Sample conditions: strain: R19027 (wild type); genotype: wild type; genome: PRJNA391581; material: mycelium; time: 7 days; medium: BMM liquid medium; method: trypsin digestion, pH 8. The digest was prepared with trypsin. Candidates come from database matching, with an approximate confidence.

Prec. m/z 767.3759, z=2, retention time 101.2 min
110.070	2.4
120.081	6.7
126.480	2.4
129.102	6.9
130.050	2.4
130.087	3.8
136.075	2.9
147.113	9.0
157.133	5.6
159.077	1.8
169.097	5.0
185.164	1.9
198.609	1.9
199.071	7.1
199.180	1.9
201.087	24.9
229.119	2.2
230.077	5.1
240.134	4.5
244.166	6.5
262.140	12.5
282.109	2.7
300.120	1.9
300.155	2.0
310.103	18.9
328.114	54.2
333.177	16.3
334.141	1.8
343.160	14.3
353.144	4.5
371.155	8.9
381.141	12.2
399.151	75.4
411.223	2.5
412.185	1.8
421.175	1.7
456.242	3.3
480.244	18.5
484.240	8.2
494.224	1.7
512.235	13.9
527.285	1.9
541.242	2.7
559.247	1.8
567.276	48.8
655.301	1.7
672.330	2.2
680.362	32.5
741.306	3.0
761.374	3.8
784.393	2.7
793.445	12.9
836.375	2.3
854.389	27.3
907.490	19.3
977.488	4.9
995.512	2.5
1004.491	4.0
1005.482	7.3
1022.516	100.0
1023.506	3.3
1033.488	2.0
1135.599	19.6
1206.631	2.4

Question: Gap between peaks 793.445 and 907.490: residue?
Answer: The match is asparagine (N): gap 114.045, residue mass 114.043.

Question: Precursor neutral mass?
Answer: The value is 1532.737 Da, the product of (m/z − 1.00728) and 2.

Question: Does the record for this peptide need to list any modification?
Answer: Yes, namely cyclisation to pyroglutamate on the N-terminus.

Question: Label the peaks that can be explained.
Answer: 147.113 is y1, 262.140 is y2, 333.177 is y3, 480.244 is y4, 567.276 is y5, 680.362 is y6, 793.445 is y7, 907.490 is y8, 1022.516 is y9, 1135.599 is y10, 1206.631 is y11, 199.071 is b2, 328.114 is b3, 399.151 is b4, 512.235 is b5, 741.306 is b7, 854.389 is b8, 129.102 is y1-H2O, 130.087 is y1-NH3, 1005.482 is y9-NH3, 310.103 is b3-H2O, 381.141 is b4-H2O, 494.224 is b5-H2O, 836.375 is b8-H2O, 300.120 is a3, 371.155 is a4, 484.240 is a5, 201.087 is internal-EA, 229.119 is internal-ID, 230.077 is internal-DN, 300.155 is internal-AID, 334.141 is internal-FAD, 343.160 is internal-IDN, 421.175 is internal-SFAD, 456.242 is internal-IDNL, 120.081 is imm F

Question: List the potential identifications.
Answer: (-17.03)-QSEAIDNLLSFADK
Confidence in the match: 99%

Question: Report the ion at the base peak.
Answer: Identity of m/z 1022.516: y9 - the last 9 residues (DNLLSFADK), charge 1+.

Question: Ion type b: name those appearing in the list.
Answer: b2, b3, b4, b5, b7 and b8.

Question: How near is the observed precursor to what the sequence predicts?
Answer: Calculated m/z: 767.3752; error: +0.9 ppm.

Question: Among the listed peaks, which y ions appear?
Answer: y1, y2, y3, y4, y5, y6, y7, y8, y9, y10 and y11.